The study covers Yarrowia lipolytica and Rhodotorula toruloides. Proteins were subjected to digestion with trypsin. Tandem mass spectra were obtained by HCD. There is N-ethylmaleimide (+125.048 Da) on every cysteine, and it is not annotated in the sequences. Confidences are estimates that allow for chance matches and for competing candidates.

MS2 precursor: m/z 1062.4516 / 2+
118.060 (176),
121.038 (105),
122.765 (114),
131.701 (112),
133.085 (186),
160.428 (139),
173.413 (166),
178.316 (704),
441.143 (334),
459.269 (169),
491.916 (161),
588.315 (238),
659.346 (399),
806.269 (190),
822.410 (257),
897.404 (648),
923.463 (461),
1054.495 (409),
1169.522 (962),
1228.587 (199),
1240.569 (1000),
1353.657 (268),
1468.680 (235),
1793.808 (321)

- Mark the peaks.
  459.269: y_4 | 588.315: y_5 | 659.346: y_6 | 822.410: y_7 | 923.463: y_8 | 1054.495: y_9 | 1169.522: y_10 | 1240.569: y_11 | 1353.657: y_12 | 1468.680: y_13 | 1793.808: y_15 | 897.404: y_15++ | 441.143: int(PCD)

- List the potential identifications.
  ADGSPCDLADMTYAEVNAR, 0.99

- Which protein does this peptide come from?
  BY PROTMAP: gi|342319354|gb|EGU11303.1| Fatty acid synthase [Rhodotorula glutinis ATCC 204091] (FGENESH: predicted gene_1.266, A0A0K3C7H0, Rhodotorula toruloides), residues 993 to 1011 (not unique: other genes encoding it, 3).